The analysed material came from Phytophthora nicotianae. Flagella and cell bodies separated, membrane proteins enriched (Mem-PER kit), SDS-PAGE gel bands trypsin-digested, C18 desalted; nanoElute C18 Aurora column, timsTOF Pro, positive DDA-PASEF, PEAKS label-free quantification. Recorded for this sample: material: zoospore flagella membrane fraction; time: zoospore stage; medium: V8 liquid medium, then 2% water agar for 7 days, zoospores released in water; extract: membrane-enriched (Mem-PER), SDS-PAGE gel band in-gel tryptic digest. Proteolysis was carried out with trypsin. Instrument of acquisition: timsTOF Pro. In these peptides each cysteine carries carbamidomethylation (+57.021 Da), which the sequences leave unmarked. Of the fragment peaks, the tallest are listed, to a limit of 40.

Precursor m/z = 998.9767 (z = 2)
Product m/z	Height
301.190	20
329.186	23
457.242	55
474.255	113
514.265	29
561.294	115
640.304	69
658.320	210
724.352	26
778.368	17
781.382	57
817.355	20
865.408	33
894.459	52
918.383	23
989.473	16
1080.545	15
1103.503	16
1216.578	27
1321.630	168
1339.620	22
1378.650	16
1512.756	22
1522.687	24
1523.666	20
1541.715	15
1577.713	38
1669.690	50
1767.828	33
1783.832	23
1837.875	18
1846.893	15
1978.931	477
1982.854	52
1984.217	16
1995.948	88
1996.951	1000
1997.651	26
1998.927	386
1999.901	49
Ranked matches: {"SAAVQGSGW[Oxidation]GWLGYSPETK": 0.70, "anything else": 0.30}
Measured neutral mass: 1995.939 Da
Labelled peaks: 474.255 y(4) | 561.294 y(5) | 724.352 y(6) | 781.382 y(7) | 894.459 y(8) | 1080.545 y(9) | 1339.620 y(11) | 1767.828 y(16) | 329.186 b(4) | 457.242 b(5) | 514.265 b(6) | 658.320 b(8) | 1103.503 b(11) | 1216.578 b(12) | 1523.666 b(15) | 1321.630 y(11)-H2O | 1378.650 y(12)-H2O | 1522.687 y(14)-H2O | 640.304 b(8)-H2O | 301.190 a(4) | 1996.951 prec